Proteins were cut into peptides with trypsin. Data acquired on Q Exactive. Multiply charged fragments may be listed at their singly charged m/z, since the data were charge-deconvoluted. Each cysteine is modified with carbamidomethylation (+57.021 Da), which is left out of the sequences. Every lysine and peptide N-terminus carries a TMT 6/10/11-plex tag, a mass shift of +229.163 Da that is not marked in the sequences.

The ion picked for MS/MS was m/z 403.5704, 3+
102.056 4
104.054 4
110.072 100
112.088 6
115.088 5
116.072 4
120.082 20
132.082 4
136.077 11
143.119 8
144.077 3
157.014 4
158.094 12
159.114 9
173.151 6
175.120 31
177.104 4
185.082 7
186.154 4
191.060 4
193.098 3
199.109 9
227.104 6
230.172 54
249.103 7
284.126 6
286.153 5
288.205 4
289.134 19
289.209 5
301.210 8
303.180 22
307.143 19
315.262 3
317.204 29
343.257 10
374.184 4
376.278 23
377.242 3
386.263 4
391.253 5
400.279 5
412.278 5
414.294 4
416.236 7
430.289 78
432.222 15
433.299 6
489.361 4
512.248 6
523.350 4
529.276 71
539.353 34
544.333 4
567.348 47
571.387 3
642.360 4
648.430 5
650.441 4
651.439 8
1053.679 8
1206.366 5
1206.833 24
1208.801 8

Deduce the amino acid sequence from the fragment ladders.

For precursor m/z 403.5704 and charge 3+: neutral mass 1207.689 Da.

y ladder from the C-terminus, baseline water + proton = 19.018:
y1 175.120: +156.102 = R
y(n) 303.180: +128.060 = a gap (could be Q, or A + G, in either order)
y(n) 432.222: +129.042 = E
y(n) 529.276: +97.054 = P
y(n) 642.360: +113.084 = L/I
Difference between MH+ and the last y ion: 566.34 = an unread stretch

Starting from a proton (1.007), the b series reads from the N-terminus:
b1 317.204: +316.197 = S with the terminal +229.16
b2 430.289: +113.085 = L/I
b3 567.348: +137.059 = H

The steps fix SLHLPE<128.060>R, where a mass stands for residues that they leave open. L stands for leucine or isoleucine, which have the same mass.

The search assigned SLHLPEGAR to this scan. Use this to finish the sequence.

GA accounts for the 128.060 gap (calc. 128.059).
The whole peptide comes to 1207.688 Da, against 1207.689 measured.

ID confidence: very high, 99%
Labelled peaks: 175.120 -> y1, 303.180 -> y3, 432.222 -> y4, 529.276 -> y5, 642.360 -> y6, 317.204 -> b1, 430.289 -> b2, 567.348 -> b3, 158.094 -> y1-NH3, 286.153 -> y3-NH3, 512.248 -> y5-NH3, 412.278 -> b2-H2O, 289.209 -> a1, 539.353 -> a3, 199.109 -> internal-PE-CO, 227.104 -> internal-PE, 284.126 -> internal-PEG, 102.056 -> immonium E, 110.072 -> immonium H, 112.088 -> immonium R-NH3, 230.172 -> whole tag